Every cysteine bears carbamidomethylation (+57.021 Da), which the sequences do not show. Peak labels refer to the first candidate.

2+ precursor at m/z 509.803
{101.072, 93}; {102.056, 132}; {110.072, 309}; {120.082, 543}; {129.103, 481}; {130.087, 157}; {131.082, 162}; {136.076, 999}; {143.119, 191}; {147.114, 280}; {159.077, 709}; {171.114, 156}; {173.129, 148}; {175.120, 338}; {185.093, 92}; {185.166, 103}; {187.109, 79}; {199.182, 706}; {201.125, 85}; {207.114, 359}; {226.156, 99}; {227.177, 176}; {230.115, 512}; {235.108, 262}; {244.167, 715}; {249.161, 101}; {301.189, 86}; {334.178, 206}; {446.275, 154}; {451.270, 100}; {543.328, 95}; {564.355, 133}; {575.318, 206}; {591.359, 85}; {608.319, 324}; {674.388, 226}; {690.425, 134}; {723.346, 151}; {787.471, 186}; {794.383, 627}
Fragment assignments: 136.076 (immonium Y), 244.167 (y2), 159.077 (b2), 230.115 (b3), 129.103 (y1-H2O), 147.114 (y1), 334.178 (internal-VAY), 131.082 (a2), 130.087 (y1-NH3), 690.425 (y6), 226.156 (y2-H2O), 591.359 (y5)
Peptide matches:
* TGAVVAYIPK | 0.99
Chemical formula: C48H79N11O13
Explained intensity: 42%
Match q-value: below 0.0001
Protein: Lysophospholipase NTE1 (NTE1, Q5A368)
Residues: 668-677

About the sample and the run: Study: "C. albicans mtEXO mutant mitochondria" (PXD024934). This sample is of Candida albicans origin. Conditions of this sample: material: isolated mitochondria; extract: FASP trypsin digest. The proteins had been digested by trypsin. Acquisition: HCD on LTQ Orbitrap Elite.